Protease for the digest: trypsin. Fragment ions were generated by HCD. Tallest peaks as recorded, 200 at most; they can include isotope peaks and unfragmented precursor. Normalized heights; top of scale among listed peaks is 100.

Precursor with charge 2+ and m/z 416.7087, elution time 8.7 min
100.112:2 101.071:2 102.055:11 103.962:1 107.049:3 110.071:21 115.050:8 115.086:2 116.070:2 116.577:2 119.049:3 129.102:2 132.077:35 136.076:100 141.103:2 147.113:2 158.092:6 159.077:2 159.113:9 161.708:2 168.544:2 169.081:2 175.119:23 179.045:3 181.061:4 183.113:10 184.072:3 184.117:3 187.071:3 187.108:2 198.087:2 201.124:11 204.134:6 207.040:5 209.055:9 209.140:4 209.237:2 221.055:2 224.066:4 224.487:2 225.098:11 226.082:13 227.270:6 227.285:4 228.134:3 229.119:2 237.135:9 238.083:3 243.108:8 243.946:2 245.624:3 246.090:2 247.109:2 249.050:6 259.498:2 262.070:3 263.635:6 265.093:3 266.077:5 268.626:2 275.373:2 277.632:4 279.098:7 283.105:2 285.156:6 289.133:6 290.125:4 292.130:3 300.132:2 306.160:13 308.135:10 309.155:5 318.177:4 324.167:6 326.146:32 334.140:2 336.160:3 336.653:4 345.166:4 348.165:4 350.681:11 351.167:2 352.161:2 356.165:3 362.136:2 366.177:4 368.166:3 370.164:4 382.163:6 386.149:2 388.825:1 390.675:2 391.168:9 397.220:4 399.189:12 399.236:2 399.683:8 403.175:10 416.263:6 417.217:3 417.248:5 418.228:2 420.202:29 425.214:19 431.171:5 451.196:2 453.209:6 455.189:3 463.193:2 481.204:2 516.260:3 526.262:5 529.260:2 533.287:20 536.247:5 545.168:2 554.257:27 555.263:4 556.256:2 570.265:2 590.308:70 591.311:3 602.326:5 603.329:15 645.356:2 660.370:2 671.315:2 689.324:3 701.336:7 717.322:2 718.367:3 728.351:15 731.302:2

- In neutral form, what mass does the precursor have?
  831.403 Da; that is (m/z − 1.00728) times 2.

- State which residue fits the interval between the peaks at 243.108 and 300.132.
  A difference of 57.024 is observed; it matches glycine (G), residue mass 57.021.

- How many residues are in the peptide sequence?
  7 amino acid residues.

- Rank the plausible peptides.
  NQGLNMR
Conf.: near certain, 99%
Could also be: none in contention

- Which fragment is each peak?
  101.071  imm(Q)
158.092  y1-NH3
175.119  y1
225.098  b2-H2O
226.082  b2-NH3
243.108  b2
283.105  b3-NH3
285.156  int(GLN)
289.133  y2-NH3
300.132  b3
306.160  y2
403.175  y3-NH3
420.202  y3
516.260  y4-NH3
533.287  y4
590.308  y5
591.311  y5+i
701.336  y6-NH3
718.367  y6